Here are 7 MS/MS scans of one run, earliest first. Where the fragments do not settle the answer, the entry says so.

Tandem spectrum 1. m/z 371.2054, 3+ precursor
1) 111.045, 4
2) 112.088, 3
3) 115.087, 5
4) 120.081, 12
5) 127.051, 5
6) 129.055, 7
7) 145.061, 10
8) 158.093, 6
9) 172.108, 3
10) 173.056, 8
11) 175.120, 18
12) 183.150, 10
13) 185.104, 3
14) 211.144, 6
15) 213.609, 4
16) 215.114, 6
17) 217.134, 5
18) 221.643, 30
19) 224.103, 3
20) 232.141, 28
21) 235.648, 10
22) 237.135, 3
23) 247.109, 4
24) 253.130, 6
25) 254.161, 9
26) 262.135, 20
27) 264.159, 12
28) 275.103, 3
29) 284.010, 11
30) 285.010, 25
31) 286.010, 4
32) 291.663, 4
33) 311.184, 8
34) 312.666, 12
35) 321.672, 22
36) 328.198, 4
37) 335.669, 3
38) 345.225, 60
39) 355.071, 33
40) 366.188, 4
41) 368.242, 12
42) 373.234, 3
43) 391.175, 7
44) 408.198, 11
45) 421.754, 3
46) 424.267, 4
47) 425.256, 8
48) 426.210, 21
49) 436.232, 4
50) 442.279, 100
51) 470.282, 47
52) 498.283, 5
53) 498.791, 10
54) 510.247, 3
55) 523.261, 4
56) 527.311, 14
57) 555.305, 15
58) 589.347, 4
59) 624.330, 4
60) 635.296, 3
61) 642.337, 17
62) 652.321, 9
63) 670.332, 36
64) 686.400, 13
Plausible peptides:
1. DGPRPFPLGR, almost certain
Share of listed intensity explained: 69%
Organism: Homo sapiens
Stretches of unproven order: none
Assignments:
112.088  imm R-17
120.081  imm F
145.061  a2
158.093  y1-17
173.056  b2
175.120  y1
183.150  int. PL-28
211.144  int. PL
213.609  b4^2
215.114  y2-17
221.643  y4^2
232.141  y2
253.130  b5-18^2
254.161  int. PR
262.135  b5^2
311.184  int. GPR
328.198  y3-17
335.669  b6^2
345.225  y3
408.198  b4-18
421.754  y7^2
424.267  y4-18
425.256  y4-17
426.210  b4
442.279  y4
470.282  y8^2
498.283  int. PRPF
498.791  y9^2
523.261  b5
589.347  y5
642.337  a6
652.321  b6-18
670.332  b6
686.400  y6

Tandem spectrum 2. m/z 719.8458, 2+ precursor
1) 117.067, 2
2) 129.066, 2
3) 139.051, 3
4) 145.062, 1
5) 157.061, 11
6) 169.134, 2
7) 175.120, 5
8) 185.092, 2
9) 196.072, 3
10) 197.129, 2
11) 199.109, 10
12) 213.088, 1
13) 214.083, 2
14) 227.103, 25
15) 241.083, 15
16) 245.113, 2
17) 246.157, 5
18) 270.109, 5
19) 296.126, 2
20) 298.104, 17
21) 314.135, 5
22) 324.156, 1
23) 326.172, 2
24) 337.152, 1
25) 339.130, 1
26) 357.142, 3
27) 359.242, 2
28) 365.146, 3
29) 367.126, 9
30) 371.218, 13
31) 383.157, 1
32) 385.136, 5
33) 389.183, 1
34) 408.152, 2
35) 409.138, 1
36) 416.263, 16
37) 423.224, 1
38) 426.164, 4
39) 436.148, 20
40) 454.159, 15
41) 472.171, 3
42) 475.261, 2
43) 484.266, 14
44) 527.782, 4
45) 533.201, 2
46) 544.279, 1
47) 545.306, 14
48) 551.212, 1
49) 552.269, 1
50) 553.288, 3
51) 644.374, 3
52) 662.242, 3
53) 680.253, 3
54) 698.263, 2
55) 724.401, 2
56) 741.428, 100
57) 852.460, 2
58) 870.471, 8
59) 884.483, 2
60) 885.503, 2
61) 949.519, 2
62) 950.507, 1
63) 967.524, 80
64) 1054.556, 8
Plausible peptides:
1. (-17.03)-QEGSSPEPVEGLAR, almost certain
Share of listed intensity explained: 85%
Organism: Homo sapiens
Stretches of unproven order: Q1-E2
Assignments:
117.067  int. GS-28
145.062  int. GS
169.134  int. PV-28
175.120  y1
185.092  int. SP
197.129  int. PV
199.109  int. PE-28
213.088  a2
227.103  int. PE
241.083  b2
246.157  y2
270.109  a3
296.126  int. SPE-18
298.104  b3
314.135  int. SPE
324.156  int. PEP
326.172  int. EPV
357.142  a4
359.242  y3
367.126  b4-18
371.218  y7^2
385.136  b4
416.263  y4
423.224  int. PEPV
454.159  b5-18
472.171  b5
475.261  y9-18^2
484.266  y9^2
527.782  y10^2
545.306  y5
551.212  b6-18
552.269  int. PEPVE
644.374  y6
680.253  b7-18
698.263  b7
724.401  y7-17
741.428  y7
852.460  y8-18
870.471  y8
949.519  y9-18
967.524  y9
1054.556  y10

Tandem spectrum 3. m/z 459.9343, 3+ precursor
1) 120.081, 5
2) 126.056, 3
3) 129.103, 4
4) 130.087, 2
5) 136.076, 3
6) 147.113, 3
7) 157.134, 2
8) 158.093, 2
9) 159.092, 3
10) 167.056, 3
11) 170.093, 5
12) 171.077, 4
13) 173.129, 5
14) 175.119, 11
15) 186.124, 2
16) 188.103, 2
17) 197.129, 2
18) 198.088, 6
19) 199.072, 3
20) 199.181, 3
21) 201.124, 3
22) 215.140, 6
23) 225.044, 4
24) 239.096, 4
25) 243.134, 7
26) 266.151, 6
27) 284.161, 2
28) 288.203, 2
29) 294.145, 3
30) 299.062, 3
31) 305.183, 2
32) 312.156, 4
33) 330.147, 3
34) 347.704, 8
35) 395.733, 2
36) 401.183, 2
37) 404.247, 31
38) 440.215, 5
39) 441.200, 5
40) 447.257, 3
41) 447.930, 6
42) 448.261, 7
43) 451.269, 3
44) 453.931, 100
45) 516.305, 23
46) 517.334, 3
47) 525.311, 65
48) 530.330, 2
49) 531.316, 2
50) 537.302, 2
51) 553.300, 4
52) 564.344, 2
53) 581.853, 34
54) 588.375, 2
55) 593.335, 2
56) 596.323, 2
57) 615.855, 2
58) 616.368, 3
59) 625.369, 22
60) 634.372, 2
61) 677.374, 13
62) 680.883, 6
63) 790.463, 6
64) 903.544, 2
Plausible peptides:
1. QSLEIISRYLR, almost certain
Share of listed intensity explained: 78%
Organism: Homo sapiens
Stretches of unproven order: E4-I5, S7-R8
Assignments:
136.076  imm Y
158.093  y1-17
173.129  int. SL-28
175.119  y1
188.103  a2
198.088  b2-18
199.072  b2-17
201.124  int. SL
215.140  int. LE-28
243.134  int. LE
288.203  y2
312.156  b3-17
347.704  y5^2
395.733  y6-17^2
404.247  y6^2
440.215  b4-18
441.200  b4-17
451.269  y3
453.931  p-18^3
516.305  y8-18^2
525.311  y8^2
553.300  b5-18
581.853  y9^2
593.335  b10-18^2
616.368  y10-18^2
625.369  y10^2
677.374  y5-17
790.463  y6-17
903.544  y7-17

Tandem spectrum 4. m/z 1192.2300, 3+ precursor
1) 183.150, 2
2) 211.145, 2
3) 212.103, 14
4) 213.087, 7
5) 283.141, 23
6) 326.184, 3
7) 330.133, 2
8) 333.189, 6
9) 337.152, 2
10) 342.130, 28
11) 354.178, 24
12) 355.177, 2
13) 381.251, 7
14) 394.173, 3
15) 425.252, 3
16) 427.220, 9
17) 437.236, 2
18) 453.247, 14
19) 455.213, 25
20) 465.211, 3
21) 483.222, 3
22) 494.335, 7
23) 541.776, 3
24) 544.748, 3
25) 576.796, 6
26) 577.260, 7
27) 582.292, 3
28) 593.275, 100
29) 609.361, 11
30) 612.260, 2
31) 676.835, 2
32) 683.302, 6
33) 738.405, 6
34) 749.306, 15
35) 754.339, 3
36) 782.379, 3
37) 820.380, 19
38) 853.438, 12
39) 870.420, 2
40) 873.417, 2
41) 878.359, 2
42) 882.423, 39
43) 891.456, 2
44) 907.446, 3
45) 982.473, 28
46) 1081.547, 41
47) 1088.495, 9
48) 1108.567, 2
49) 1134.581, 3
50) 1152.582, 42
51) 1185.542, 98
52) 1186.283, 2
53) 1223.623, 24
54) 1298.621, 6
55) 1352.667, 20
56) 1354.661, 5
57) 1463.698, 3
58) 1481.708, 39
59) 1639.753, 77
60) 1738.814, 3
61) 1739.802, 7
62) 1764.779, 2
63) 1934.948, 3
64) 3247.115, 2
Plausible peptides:
1. (+42.01)-LGLGIDEDEVAAEEPNAAVPDEIPPLEGDEDASR, highly likely
Share of listed intensity explained: 57%
Organism: Homo sapiens
Stretches of unproven order: L1-A18, P20-E22, P25-L26, G28-D29, E30-D31, A32-R34
Assignments:
183.150  int. IP-28
211.145  int. IP
212.103  int. PN
213.087  int. PD
283.141  int. PNA
330.133  int. AEE
333.189  y3
342.130  int. PDE
354.178  int. PNAA
453.247  int. PNAAV
455.213  int. PDEI
544.748  y10^2
577.260  y5
593.275  y11^2
749.306  y7
820.380  y15^2
878.359  y8
1088.495  y10
1185.542  y11
1298.621  y12
1639.753  y15
1738.814  y16

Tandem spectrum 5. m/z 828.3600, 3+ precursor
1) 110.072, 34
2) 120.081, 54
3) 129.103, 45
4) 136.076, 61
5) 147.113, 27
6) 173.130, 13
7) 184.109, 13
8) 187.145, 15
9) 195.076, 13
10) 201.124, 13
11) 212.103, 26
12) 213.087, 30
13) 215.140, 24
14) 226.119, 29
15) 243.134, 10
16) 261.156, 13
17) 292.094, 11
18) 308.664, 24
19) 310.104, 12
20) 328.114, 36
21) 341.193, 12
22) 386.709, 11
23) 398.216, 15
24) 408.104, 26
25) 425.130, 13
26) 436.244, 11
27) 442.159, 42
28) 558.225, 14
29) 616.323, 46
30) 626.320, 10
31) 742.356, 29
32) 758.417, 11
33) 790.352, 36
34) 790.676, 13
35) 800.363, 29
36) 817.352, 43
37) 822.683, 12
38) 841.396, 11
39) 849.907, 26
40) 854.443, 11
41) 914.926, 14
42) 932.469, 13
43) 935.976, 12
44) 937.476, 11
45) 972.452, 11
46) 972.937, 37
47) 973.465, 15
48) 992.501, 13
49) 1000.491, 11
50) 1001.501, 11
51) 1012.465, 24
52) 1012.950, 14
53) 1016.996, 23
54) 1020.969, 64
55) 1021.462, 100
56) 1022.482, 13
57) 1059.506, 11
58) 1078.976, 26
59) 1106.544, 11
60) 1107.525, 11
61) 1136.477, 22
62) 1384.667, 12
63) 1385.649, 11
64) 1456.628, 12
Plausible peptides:
1. NPDDPDMVDVFMDHLDIDHNK as its M+1 isotope, more likely than not
2. N(+0.98)PDDPDMVDVFMDHLDIDHNK, less likely
Organism: Homo sapiens
Assignments, assuming the first:
110.072  imm H
120.081  imm F
129.103  y1-18
147.113  y1
184.109  a2
195.076  b2-17
212.103  b2
261.156  y2
310.104  b3-17
328.114  int. PDD
398.216  y3
425.130  b4-17
442.159  b4
558.225  int. PDMVD
626.320  y5
742.356  y12^2
854.443  y7
914.926  y15^2
972.452  y16^2
1012.465  y17-17^2
1020.969  y17^2
1021.462  y17^2 isotope

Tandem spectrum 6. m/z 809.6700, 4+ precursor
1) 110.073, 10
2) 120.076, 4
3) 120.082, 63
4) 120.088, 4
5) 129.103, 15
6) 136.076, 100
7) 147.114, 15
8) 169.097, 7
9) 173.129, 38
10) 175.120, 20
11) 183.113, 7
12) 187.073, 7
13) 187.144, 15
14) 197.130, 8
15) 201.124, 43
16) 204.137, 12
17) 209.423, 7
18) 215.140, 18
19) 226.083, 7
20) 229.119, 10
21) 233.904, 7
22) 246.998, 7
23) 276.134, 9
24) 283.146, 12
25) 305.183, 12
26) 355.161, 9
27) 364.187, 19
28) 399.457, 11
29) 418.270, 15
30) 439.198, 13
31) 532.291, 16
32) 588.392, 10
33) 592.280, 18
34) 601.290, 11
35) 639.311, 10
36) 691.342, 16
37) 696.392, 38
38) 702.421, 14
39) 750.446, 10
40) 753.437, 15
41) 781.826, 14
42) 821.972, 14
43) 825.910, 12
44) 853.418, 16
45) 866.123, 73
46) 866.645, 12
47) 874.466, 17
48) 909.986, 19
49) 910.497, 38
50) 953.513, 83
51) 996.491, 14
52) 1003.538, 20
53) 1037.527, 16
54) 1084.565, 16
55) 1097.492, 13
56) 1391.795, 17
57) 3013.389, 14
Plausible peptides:
1. SIYFQPPSFYVSAQDLPHIENGGVAVLTGK as its M+1 isotope, highly likely
Share of listed intensity explained: 64%
Organism: Homo sapiens
Stretches of unproven order: S1-I2, F4-Q5, P6-F9, Y10-V11, Q14-L16, P17-V26
Assignments:
110.073  imm H
120.082  imm F
129.103  y1-18
136.076  imm Y
147.114  y1
173.129  a2
183.113  b2-18
187.144  int. LT-28
197.130  int. LT-18
201.124  b2
204.137  y2
215.140  int. LT
229.119  int. DL
276.134  int. FQ
305.183  y3
364.187  b3
418.270  y4
439.198  int. YFQ
592.280  int. PPSFY
639.311  b5
696.392  y14^2
866.123  y25^3
874.466  y17^2
909.986  y18^2
953.513  y19^2
1084.565  y21^2

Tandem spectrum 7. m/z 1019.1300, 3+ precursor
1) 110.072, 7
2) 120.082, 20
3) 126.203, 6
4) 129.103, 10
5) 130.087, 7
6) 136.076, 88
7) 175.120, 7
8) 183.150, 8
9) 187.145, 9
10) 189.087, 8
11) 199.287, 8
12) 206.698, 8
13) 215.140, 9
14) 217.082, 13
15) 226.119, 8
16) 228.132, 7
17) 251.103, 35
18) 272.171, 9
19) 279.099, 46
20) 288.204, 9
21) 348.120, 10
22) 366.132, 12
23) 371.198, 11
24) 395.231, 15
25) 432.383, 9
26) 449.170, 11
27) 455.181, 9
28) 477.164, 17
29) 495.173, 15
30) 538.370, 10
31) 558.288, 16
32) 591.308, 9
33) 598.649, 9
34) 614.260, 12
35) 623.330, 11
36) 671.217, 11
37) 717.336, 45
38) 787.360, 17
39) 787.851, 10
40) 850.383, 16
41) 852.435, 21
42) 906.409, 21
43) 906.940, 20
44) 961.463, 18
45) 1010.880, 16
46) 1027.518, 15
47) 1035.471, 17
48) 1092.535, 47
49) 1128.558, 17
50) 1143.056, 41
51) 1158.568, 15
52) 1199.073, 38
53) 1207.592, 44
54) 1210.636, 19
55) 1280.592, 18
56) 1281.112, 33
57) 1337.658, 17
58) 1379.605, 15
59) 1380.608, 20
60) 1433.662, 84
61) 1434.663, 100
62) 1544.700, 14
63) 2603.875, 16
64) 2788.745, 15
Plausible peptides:
1. YDSEFQ(+0.98)TMLQHLQPTAENAYEYFTK, more likely than not
2. YDSEFQTMLQHLQ(+0.98)PTAENAYEYFTK, less likely
Organism: Homo sapiens
Assignments, assuming the first:
110.072  imm H
120.082  imm F
129.103  y1-18
130.087  y1-17
136.076  imm Y
189.087  int. SE-28
217.082  int. SE
226.119  int. QP
251.103  a2
279.099  b2
348.120  b3-18
366.132  b3
395.231  y3
477.164  b4-18
495.173  b4
558.288  y4
717.336  y12^2
961.463  y16-18^2
1035.471  y8
1092.535  y18^2
1143.056  y19^2
1199.073  y20-17^2
1281.112  y21^2
1433.662  y12
1434.663  y12 isotope
1544.700  y13-17

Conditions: Organism(s): Homo sapiens. The enzyme used for digestion was trypsin. Dissociation method: HCD.